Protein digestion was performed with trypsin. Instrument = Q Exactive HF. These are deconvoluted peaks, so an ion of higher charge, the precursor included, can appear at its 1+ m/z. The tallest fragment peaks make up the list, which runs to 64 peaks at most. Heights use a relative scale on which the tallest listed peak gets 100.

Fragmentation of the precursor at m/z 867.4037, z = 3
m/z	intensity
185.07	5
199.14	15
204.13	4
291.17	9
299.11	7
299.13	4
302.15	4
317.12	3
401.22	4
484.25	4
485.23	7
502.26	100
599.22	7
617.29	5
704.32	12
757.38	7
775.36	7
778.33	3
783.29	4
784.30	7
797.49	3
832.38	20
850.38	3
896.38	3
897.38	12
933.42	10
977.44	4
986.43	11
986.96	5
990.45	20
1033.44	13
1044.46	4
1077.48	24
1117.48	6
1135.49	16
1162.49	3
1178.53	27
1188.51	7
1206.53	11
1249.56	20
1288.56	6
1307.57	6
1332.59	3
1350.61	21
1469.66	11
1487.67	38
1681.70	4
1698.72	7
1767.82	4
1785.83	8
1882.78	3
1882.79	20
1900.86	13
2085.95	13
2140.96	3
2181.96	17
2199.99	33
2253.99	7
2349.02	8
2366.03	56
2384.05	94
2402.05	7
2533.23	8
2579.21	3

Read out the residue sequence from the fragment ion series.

The neutral mass of the precursor (m/z 867.4037, 3+) is 2599.189 Da.

Reading from the C-terminal end, the y series starts at water plus a proton (19.018):
y2 204.13: +185.11 = a gap that may be G + K (this step gives no order)
y3 291.17: +87.04 = S
y5 502.26: +211.09 = a gap that may be N + P (this step gives no order)
y6 617.29: +115.03 = D
y7 704.32: +87.03 = S
y8 775.36: +71.04 = A
y9 832.38: +57.02 = G
y10 933.42: +101.04 = T
y11 990.45: +57.03 = G
y12 1077.48: +87.03 = S
y13 1178.53: +101.05 = T
y14 1249.56: +71.03 = A
y15 1350.61: +101.05 = T
y16 1487.67: +137.06 = H
y(n) 1785.83: +298.16 = an unassigned stretch
y(n) 1900.86: +115.03 = D
y(n) 2085.95: +185.09 = a gap that may be A + N, or G + Q (this step gives no order)
y(n) 2199.99: +114.04 = N
y(n) 2402.05: +202.06 = a gap that may be A + M, or C + V, or D + S (this step gives no order)
From the final y ion to the whole peptide (MH+): 198.15 = maybe V + V

Stepping through the b ions from the N-terminus, beginning from a proton (1.007):
b2 199.14: +198.13 = maybe V + V
b(n) 401.22: +202.08 = a gap that may be A + M, or C + V, or T + T (this step gives no order)

So far the sequence reads <198.13><202.08>N<185.09>D<298.16>HTATSGTGASD<211.09>S<185.11>, with masses in place of the unread parts.

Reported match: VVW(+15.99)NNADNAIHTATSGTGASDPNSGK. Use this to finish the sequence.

Gap 198.13 -> VV (198.137)
Gap 202.08 -> W(+15.99) (202.074)
Gap 185.09 -> NA (185.080)
Gap 298.16 -> NAI (298.164)
Gap 211.09 -> PN (211.096)
Gap 185.11 -> GK (185.116)
The whole peptide comes to 2599.190 Da, against 2599.189 measured.

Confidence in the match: 90%
Assignments: 502.26 is y5, 2384.05 is y24-H2O, 1487.67 is y16, 2199.99 is y23, 1178.53 is y13, 1077.48 is y12, 1350.61 is y15, 1249.56 is y14, 832.38 is y9, 990.45 is y11, 2181.96 is y23-H2O, 199.14 is b2, 1900.86 is y20, 2085.95 is y22, 704.32 is y7, 1469.66 is y16-H2O, 933.42 is y10, 291.17 is y3, 1785.83 is y19, 485.23 is y5-NH3, 2402.05 is y24, 775.36 is y8, 617.29 is y6, 484.25 is y5-H2O, 299.13 is PNS internal, 302.15 is VW(+15.99) internal, 204.13 is y2, 401.22 is b3, 1767.82 is y19-H2O, 1332.59 is y15-H2O, 317.12 is W(+15.99)N internal